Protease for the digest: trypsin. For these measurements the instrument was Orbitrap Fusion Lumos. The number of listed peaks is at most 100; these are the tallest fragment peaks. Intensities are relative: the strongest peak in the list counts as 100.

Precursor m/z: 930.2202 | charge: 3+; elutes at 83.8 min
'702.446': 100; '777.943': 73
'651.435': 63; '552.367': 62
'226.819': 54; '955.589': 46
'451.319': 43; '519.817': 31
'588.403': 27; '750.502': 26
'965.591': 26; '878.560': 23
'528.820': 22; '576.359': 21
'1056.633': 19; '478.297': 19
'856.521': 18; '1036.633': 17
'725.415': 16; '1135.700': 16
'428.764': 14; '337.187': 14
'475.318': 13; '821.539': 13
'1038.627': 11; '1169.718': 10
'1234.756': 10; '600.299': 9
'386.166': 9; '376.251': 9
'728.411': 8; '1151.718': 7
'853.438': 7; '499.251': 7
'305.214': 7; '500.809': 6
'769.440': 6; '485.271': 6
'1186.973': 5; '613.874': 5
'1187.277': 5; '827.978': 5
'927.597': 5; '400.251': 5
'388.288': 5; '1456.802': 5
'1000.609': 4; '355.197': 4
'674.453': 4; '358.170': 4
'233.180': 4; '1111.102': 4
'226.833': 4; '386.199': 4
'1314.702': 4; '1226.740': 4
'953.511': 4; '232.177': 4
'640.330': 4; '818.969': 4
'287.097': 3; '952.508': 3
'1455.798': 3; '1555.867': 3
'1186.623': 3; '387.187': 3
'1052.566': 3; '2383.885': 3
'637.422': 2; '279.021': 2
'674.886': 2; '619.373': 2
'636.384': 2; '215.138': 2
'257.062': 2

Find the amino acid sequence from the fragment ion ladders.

Neutral precursor mass: 2787.639 Da, from m/z 930.2202 at charge 3+.

y ladder (C-terminus first), start = water + proton (19.018):
y1 451.319: +432.301 = K(+304.21)
y2 552.367: +101.048 = T
y3 651.435: +99.068 = V
y4 750.502: +99.067 = V
y5 821.539: +71.037 = A
y6 878.560: +57.021 = G
y7 965.591: +87.031 = S
y8 1036.633: +71.042 = A
y9 1135.700: +99.067 = V
y10 1234.756: +99.056 = V
Taking the last y ion from MH+ leaves 1553.89 = residues not identified by this step

b ladder as read from the N-terminus, with a proton (1.007) as the base:
b1 376.251: +375.244 = A with the terminal +304.21
b2 475.318: +99.067 = V
b3 588.403: +113.085 = L/I
b4 702.446: +114.043 = N
b6 856.521: +154.075 = a mass that would fit G + P
b7 955.589: +99.068 = V
b8 1056.633: +101.044 = T
b9 1169.718: +113.085 = L/I
b10 1226.740: +57.022 = G
b12 1455.798: +229.058 = a mass that would fit D + N

b 1455.798 plus y 1234.756 differs from the neutral mass plus two protons by 99.10 = V

These steps get as far as [+304.2071]-AVLN(154.075 Da)VTLG(229.058 Da)VVVASGAVVTK[+304.2071], leaving the gaps open. Read L as L or I.

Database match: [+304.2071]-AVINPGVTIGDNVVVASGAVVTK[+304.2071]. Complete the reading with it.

154.075 = PG (calculated 154.074)
229.058 = DN (calculated 229.070)
Whole peptide: calculated 2787.636 Da, measured 2787.639.

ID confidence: confident, 99%
Ion assignments: 215.138 is internal TI, 287.097 is internal GDN, 305.214 is tag ion, 355.197 is internal PGVT, 376.251 is b1, 386.166 is internal GDNV, 387.187 is internal TIGD, 451.319 is y1, 475.318 is b2, 552.367 is y2, 588.403 is b3, 651.435 is y3, 674.453 is a4, 702.446 is b4, 750.502 is y4, 821.539 is y5, 856.521 is b6, 878.560 is y6, 927.597 is a7, 955.589 is b7, 965.591 is y7, 1036.633 is y8, 1038.627 is b8-H2O, 1056.633 is b8, 1135.700 is y9, 1151.718 is b9-H2O, 1169.718 is b9, 1226.740 is b10, 1234.756 is y10, 1455.798 is b12, 1456.802 is b12 13C